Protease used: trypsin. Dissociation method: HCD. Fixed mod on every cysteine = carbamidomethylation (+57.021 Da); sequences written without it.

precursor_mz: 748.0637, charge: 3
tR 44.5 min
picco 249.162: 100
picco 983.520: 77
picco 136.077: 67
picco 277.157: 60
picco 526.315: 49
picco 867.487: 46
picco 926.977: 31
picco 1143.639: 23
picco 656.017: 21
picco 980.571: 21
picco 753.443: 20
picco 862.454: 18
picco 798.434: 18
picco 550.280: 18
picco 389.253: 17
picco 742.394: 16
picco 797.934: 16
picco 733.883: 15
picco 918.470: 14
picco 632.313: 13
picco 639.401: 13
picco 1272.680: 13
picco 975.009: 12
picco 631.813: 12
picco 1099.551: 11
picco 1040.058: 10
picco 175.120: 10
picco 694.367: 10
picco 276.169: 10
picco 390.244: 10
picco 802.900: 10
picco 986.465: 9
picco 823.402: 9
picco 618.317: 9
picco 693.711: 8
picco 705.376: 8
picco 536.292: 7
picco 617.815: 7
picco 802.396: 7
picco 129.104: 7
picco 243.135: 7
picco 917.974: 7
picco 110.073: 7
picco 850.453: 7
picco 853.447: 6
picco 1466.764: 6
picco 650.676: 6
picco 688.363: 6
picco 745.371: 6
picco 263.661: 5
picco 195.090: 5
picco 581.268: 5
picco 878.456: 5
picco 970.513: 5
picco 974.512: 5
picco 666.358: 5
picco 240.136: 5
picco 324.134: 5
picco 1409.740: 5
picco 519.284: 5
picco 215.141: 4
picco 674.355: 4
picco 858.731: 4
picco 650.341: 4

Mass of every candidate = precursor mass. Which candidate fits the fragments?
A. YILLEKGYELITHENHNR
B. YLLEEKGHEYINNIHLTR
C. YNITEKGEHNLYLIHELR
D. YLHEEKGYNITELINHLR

Best fit: B

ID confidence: 0.99
Assigned peaks:
m/z 249.16: a2
m/z 983.52: y16++
m/z 136.08: immonium Y
m/z 277.16: b2
m/z 526.32: y4
m/z 867.49: y7
m/z 926.98: y15++
m/z 1143.64: y9
m/z 656.02: y16+++
m/z 980.57: y8
m/z 753.44: y6
m/z 862.45: y14++
m/z 798.43: y13++ isotope
m/z 550.28: b9++
m/z 389.25: y3
m/z 742.39: prec-NH3+++
m/z 797.93: y13++
m/z 733.88: y12++
m/z 918.47: b15-H2O++
m/z 632.31: b10++ isotope
m/z 639.40: y5
m/z 1272.68: y10
m/z 975.01: b16-H2O++
m/z 631.81: b10++
m/z 1099.55: b9
m/z 1040.06: y17++
m/z 175.12: y1
m/z 276.17: y2
m/z 390.24: b3
m/z 802.90: b13++ isotope
m/z 618.32: y15+++
m/z 693.71: y17+++
m/z 705.38: y11++
m/z 802.40: b13++
m/z 243.14: internal LE
m/z 917.97: y15-H2O++
m/z 110.07: immonium H
m/z 850.45: y7-NH3
m/z 853.45: y14-H2O++
m/z 1466.76: y12
m/z 745.37: b12++
m/z 263.66: y4++
m/z 195.09: internal GH
m/z 970.51: b8
m/z 974.51: y16-H2O++
m/z 324.13: internal GHE
m/z 1409.74: y11
m/z 519.28: b4
m/z 215.14: internal LT